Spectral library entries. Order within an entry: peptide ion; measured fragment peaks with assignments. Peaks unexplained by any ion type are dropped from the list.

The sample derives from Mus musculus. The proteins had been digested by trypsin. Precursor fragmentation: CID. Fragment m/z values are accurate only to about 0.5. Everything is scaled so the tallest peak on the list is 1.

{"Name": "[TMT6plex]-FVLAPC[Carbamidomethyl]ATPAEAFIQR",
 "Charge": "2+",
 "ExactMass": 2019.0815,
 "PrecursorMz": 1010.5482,
 "peaks": [[377.30, 0.12, "b1"], [448.44, 0.05, "a2"], [476.38, 0.19, "b2"], [589.48, 0.35, "b3"], [634.52, 0.10, "y5"], [660.48, 0.36, "b4"], [661.30, 0.04, "b4 13C"], [917.71, 0.07, "b6"], [931.68, 0.14, "y8"], [960.67, 0.05, "a7"], [988.60, 0.15, "b7"], [1001.71, 0.06, "precursor-H2O++"], [1032.57, 0.06, "y9"], [1089.59, 0.08, "b8"], [1103.66, 0.04, "y10"], [1263.74, 0.04, "y11"], [1360.79, 1.00, "y12"], [1361.91, 0.10, "y12 13C"], [1386.89, 0.07, "b11"], [1431.86, 0.33, "y13"], [1432.89, 0.03, "y13 13C"], [1544.90, 0.21, "y14"], [1643.97, 0.08, "y15"], [1846.03, 0.04, "b15"]]}
Confidence: secure

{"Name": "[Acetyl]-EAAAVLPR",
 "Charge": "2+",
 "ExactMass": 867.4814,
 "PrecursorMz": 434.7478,
 "peaks": [[272.19, 0.10, "y2"], [385.28, 0.10, "y3"], [425.85, 1.00, "precursor-H2O++"], [579.28, 0.06, "b6-H2O"], [597.39, 0.04, "b6"], [694.27, 0.03, "b7"]]}
Confidence: probable